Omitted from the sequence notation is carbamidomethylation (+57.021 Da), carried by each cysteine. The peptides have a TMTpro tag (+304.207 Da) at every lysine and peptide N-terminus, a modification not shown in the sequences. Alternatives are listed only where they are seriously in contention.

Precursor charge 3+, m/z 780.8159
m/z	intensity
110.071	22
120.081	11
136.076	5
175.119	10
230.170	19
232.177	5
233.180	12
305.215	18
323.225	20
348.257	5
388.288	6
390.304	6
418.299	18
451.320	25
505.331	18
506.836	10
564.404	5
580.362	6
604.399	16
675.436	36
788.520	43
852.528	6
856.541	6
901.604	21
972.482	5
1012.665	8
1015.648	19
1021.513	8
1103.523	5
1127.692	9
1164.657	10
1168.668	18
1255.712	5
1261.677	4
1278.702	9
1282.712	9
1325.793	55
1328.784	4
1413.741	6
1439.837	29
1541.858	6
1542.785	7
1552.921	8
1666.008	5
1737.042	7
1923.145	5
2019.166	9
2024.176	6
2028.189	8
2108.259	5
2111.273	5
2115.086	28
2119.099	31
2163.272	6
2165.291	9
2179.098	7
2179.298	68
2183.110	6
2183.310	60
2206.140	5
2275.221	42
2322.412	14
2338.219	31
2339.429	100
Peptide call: LSVALINPTDKEK
Conf.: very strong, 99%
Modified residues: only the fixed ones
Elemental formula: C87[13C]21H185N19[15N]6O30
Explained intensity: 36%
Bonds covered: 11 of 12
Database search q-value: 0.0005
Organism: Rattus norvegicus
Matched peaks: 451.320 [y1 +K] | 580.362 [y2 +E] | 1012.665 [y3 +K] | 506.836 [y3 2+] | 1127.692 [y4 +D] | 1325.793 [y6 +PT] | 1439.837 [y7 +N] | 1552.921 [y8 +I] | 1666.008 [y9 +L] | 1737.042 [y10 +A] | 1923.145 [y12 +SV] | 418.299 [b1 +L] | 505.331 [b2 +S] | 604.399 [b3 +V] | 675.436 [b4 +A] | 788.520 [b5 +L] | 901.604 [b6 +I] | 1015.648 [b7 +N] | 1328.784 [b10 +PTD] | 390.304 [a1] | 305.215 [intact tag]

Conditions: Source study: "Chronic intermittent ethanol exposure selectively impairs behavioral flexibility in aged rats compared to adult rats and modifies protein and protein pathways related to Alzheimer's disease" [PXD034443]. The specimen is from Rattus norvegicus. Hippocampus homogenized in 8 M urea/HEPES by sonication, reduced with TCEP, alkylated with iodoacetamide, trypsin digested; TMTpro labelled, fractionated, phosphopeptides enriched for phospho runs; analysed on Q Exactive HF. Proteins were proteolysed with trypsin. Mass spectrometer: Q Exactive HF.